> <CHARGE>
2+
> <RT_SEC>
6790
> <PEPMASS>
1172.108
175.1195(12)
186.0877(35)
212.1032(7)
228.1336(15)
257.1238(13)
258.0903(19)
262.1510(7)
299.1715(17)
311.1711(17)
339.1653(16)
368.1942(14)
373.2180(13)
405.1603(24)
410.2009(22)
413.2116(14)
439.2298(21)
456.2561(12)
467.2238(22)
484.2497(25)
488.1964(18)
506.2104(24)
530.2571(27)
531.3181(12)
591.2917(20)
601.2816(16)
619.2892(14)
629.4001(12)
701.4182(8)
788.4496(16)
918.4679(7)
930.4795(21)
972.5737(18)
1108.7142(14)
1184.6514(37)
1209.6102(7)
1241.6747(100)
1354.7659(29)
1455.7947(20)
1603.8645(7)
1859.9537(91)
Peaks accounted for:
531.3181 → y5
701.4182 → y7
788.4496 → y8
972.5737 → y10
1184.6514 → y12
1241.6747 → y13
1354.7659 → y14
1455.7947 → y15
1859.9537 → y18
930.4795 → y18++
186.0877 → b2
413.2116 → b5
484.2497 → b6
467.2238 → b6-NH3
456.2561 → a6
228.1336 → internal QV
258.0903 → internal PC(+57.02)
299.1715 → internal VGAA
405.1603 → internal PC(+57.02)F
619.2892 → internal PC(+57.02)FTI
Peptide call: GQVGAAPC(+57.02)FTIGPDALSGLAEALK
Conf.: low, 45%
Alternatives: GQVGAAPC(+57.02)FTLGPDALSGLAEALK [low, 45%]
Mass alone cannot separate the I and L versions.
Precursor neutral mass: 2342.201 Da

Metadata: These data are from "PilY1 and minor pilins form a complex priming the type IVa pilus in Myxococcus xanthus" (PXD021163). Sampled organism(s): Myxococcus xanthus DK 1622. Conditions of this sample: strain: DK1622 derivative. The digest was prepared with trypsin. The instrument was Q Exactive.